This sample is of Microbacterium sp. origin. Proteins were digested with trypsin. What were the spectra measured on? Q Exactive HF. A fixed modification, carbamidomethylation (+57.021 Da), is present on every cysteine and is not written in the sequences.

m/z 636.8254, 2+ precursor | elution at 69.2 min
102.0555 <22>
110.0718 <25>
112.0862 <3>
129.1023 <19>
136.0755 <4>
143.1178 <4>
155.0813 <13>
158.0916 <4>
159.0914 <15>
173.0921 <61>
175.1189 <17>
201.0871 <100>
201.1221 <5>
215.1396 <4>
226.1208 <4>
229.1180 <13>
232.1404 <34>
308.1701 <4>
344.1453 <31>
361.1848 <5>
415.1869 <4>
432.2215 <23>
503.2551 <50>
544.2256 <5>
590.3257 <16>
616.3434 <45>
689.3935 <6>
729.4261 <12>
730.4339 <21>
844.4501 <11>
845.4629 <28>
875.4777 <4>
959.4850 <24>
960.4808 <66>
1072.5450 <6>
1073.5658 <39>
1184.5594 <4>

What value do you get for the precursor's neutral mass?
By the relation M = (m/z − 1.00728) × 2, M is 1271.636 Da.

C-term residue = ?
Arginine, R.

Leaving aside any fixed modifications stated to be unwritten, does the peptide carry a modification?
No, none to report.

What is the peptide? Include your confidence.
AEIDDLLAAEGR 0.99

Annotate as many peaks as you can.
102.06: Imm-E
112.09: Imm-R-NH3
158.09: y1-NH3
173.09: a2
175.12: y1
201.09: b2
201.12: int ID-CO
229.12: int ID
232.14: y2
344.15: int IDD
361.18: y3
415.19: y4-NH3
432.22: y4
503.26: y5
544.23: b5
616.34: y6
729.43: y7
844.45: y8
959.49: y9
Apparently also in the isolation window: GIHAEPWDKWVSVATGR (3+), giving b3 308.17, y6 590.33, y7 689.39, y8 875.48